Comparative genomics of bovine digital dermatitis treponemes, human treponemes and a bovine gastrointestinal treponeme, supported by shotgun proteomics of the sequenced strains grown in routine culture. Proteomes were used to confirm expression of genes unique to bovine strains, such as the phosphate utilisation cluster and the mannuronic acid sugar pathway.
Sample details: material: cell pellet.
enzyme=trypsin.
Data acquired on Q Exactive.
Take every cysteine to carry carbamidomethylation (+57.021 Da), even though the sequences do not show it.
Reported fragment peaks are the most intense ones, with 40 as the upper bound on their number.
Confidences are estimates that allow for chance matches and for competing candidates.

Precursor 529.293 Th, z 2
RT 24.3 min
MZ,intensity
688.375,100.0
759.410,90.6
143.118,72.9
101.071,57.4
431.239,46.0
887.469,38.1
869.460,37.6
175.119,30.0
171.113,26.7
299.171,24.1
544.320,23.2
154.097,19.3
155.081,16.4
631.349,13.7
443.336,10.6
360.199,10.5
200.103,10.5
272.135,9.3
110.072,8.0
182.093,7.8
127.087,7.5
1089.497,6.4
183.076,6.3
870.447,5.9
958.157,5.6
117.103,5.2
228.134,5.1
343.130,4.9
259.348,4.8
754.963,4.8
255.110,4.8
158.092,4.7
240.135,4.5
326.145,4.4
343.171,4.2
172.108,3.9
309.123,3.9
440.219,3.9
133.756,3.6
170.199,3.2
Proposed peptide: AVQAGSIAANR
Conf.: near certain, 99%
Modifications: none | Calculated mass: 1056.5676 Da | Matched intensity: 82% | Cleavages seen: 8 of 10 | Protein match: S-adenosyl-l-methionine hydroxide adenosyltransferase C-terminal domain-containing protein (HMPREF9195_00383, A0AA87TH62) | Residues: 166-176 | Stretches of unproven order: A1-V2, A9-N10
Peak labels: 101.071: imm(Q) | 143.118: a2 | 158.092: y1-NH3 | 171.113: b2 | 172.108: int QA-CO | 175.119: y1 | 200.103: int QA | 228.134: int VQ | 272.135: y2-NH3 | 299.171: b3 | 343.171: y3-NH3 | 360.199: y3 | 431.239: y4 | 544.320: y5 | 631.349: y6 | 688.375: y7 | 759.410: y8 | 869.460: y9-H2O | 870.447: y9-NH3 | 887.469: y9